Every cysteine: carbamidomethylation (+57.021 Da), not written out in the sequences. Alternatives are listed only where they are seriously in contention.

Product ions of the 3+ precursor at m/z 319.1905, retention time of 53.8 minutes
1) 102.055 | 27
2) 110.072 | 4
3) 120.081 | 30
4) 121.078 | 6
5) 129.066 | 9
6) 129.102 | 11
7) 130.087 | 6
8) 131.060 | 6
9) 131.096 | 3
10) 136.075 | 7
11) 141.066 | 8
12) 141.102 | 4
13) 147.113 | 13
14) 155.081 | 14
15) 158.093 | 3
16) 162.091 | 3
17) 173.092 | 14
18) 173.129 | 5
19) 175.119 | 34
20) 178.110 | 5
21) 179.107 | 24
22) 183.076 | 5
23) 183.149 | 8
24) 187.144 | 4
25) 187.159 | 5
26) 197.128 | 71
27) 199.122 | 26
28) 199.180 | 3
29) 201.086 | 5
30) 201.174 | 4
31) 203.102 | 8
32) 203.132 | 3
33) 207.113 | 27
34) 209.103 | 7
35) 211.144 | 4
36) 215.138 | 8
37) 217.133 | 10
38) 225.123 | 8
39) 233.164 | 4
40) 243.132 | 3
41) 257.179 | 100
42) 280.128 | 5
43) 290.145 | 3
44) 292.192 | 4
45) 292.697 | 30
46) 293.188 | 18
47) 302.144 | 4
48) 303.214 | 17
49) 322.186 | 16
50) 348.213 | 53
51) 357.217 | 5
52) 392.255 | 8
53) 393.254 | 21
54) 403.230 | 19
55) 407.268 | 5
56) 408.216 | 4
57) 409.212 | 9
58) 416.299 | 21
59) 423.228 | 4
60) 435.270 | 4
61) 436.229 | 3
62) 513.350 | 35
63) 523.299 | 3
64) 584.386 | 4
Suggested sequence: ELEAPLKR
Match probability: 0.99
Other possibilities: none found
Mods: none
Calculated monoisotopic mass: 954.5498 Da
Error: -0.2 ppm
Explained intensity: 46%
Protein: Uncharacterized protein (LOC112283755, A9TKP2)
Taxon: Physcomitrium patens
Precursor neutral mass: 954.550 Da
Fragment annotation: a1 = 102.055; y1-NH3 = 158.093; int(EA-CO) = 173.092; y1 = 175.119; int(EA-H2O) = 183.076; int(PL-CO) = 183.149; int(EA) = 201.086; int(PL) = 211.144; a2 = 215.138; b2-H2O = 225.123; b2 = 243.132; y4++ = 257.179; y5++ = 292.697; y2 = 303.214; y6-H2O++ = 348.213; y6++ = 357.217; y3 = 416.299; y4 = 513.350; y5 = 584.386

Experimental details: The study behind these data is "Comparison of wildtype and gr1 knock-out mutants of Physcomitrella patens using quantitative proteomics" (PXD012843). Material from Physcomitrium patens was analysed. Sample conditions: material: protonema; treatment: low light; mixed genotypes: wild type background (plastid roGFP2 sensor line) and gr1 knockout. The proteins were cleaved with trypsin. Which instrument and fragmentation? Q Exactive and HCD.